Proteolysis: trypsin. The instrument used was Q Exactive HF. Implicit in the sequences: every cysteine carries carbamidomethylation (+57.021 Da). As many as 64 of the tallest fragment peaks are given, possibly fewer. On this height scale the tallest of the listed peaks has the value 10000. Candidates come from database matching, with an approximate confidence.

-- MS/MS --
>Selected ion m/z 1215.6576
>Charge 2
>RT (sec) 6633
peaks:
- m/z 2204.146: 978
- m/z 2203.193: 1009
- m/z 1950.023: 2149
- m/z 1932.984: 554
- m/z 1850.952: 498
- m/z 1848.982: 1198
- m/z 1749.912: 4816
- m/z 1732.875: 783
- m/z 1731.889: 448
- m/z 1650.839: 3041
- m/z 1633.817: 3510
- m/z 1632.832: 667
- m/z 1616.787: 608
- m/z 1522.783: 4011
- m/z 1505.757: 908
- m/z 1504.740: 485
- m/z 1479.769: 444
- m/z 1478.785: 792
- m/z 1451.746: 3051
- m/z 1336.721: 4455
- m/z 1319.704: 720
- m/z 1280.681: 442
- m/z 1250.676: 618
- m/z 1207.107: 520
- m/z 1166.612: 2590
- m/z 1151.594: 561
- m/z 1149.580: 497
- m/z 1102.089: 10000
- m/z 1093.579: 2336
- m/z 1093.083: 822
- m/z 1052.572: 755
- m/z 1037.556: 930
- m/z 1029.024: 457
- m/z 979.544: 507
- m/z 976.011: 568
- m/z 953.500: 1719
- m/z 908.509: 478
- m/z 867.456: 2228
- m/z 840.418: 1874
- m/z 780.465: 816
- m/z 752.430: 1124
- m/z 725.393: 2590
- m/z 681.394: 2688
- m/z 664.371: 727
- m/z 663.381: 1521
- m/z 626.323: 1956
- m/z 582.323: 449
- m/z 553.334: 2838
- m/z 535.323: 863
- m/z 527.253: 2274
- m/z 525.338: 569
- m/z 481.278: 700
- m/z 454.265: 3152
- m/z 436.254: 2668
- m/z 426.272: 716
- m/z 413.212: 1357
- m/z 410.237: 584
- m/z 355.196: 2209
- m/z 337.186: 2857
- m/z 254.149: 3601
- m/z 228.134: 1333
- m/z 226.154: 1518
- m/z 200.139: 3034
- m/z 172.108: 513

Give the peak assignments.
413.21 (y3), 527.25 (y4), 626.32 (y5), 725.39 (y6), 840.42 (y7), 953.50 (y8), 1052.57 (y9), 1166.61 (y10), 1336.72 (y12), 1451.75 (y13), 1522.78 (y14), 1650.84 (y15), 1749.91 (y16), 1848.98 (y17), 1950.02 (y18), 2203.19 (y21), 1102.09 (y21^2), 228.13 (b2), 481.28 (b5), 582.32 (b6), 681.39 (b7), 780.47 (b8), 908.51 (b9), 979.54 (b10), 1151.59 (b12), 1149.58 (y10-NH3), 1319.70 (y12-NH3), 1505.76 (y14-NH3), 1632.83 (y15-H2O), 1633.82 (y15-NH3), 1731.89 (y16-H2O), 1732.88 (y16-NH3), 1932.98 (y18-NH3), 1093.08 (y21-H2O^2), 1093.58 (y21-NH3^2), 663.38 (b7-H2O), 664.37 (b7-NH3), 200.14 (a2), 254.15 (internal-PGV), 355.20 (internal-PGVT), 454.27 (internal-PGVTV), 553.33 (internal-PGVTVV)

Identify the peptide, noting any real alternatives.
NIPGVTVVQADGINVLDVVNHEK
Assignment confidence: 0.99

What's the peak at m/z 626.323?
The peak at m/z 626.323 belongs to y5, i.e. the last 5 residues (VNHEK), charge 1+.

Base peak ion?
The signal at m/z 1102.089 is annotated y21^2: the last 21 residues (PGVTVVQADGINVLDVVNHEK), charge 2+.

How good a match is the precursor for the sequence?
The theoretical m/z is 1215.6530, which gives an error of +3.8 ppm.

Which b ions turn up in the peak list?
b2, b5, b6, b7, b8, b9, b10 and b12.